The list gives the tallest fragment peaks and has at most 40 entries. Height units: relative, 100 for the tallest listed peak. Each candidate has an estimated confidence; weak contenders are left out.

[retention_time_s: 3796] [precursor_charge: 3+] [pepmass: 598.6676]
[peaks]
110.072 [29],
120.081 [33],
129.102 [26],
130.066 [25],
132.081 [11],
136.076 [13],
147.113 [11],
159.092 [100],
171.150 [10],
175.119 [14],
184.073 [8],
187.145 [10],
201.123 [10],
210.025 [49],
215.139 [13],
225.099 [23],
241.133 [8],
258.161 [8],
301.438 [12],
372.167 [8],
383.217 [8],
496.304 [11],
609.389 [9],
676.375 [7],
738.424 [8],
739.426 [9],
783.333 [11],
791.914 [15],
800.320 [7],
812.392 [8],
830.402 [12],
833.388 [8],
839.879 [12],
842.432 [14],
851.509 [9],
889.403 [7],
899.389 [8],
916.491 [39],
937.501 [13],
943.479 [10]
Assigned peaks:
110.072 immonium H
175.119 y1
383.217 y3
496.304 y4
609.389 y5
738.424 y6
812.392 b9-H2O
830.402 b9
851.509 y7
943.479 b10
Possible peptides:
* KGAGTNEATIIEILAHR | 90%
Modified residues: none; Elemental formula: C77H132N24O25; Precursor error: +0.8 ppm; Share of listed intensity explained: 18%; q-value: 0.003; Protein's organism: Danio rerio; Stretches of unproven order: K1-T9, A15-H16

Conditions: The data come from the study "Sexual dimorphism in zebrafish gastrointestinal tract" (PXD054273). The sample analysed here came from Danio rerio. Experimental condition: material: gastrointestinal tract. The protein sample was treated with trypsin for digestion. Which instrument and fragmentation? Q Exactive HF and HCD.